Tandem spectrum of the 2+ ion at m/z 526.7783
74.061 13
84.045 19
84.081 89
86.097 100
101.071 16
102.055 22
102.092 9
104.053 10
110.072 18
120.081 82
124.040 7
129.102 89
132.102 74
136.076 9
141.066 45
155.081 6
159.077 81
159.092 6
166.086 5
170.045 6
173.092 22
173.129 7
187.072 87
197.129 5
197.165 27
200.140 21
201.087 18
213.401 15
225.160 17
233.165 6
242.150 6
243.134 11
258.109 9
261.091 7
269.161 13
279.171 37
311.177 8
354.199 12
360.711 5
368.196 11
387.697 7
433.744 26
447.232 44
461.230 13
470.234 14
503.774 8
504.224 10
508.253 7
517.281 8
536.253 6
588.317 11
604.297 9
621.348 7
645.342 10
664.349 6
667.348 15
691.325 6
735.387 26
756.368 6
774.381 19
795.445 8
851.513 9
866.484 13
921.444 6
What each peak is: {"132.10": "y1 +L", "279.17": "y2 +F", "667.35": "y5 +KME", "795.45": "y6 +K", "866.48": "y7 +A", "433.74": "y7^2+", "187.07": "b2 +GE", "258.11": "b3 +A", "645.34": "b6 +KKM", "774.38": "b7 +E", "387.70": "b7^2+", "921.44": "b8 +F", "461.23": "b8^2+", "368.20": "b4-H2O", "756.37": "b7-H2O", "159.08": "a2", "173.09": "internal-EA-CO", "200.14": "internal-AK", "201.09": "internal-EA", "261.09": "internal-ME", "517.28": "internal-KKME", "536.25": "internal-KMEF", "84.05": "E-H2O immonium", "84.08": "K-NH3 immonium", "86.10": "L/I immonium", "102.06": "E immonium", "104.05": "M immonium", "120.08": "F immonium"}
Candidates, best first:
1. GEAKKMEFL [firm, 99%]
Modifications: none
Theoretical neutral mass: 1051.5372 Da
Error: +4.6 ppm
Matched intensity: 61%
Bonds covered: 6 of 8
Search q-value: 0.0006
Source protein: Integrator complex subunit 11 (INTS11, Q5TA45)
Location: 415-423

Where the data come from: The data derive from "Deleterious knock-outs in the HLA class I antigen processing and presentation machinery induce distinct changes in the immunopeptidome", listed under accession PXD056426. In terms of species, the sample is from Homo sapiens. Conditions of this sample: strain: HAP1; material: cultured cells; extract: HLA class I immunopeptides (W6/32 immunoprecipitation). The experiment did not involve protease digestion of the sample. Instrument and fragmentation method: Q Exactive HF, HCD.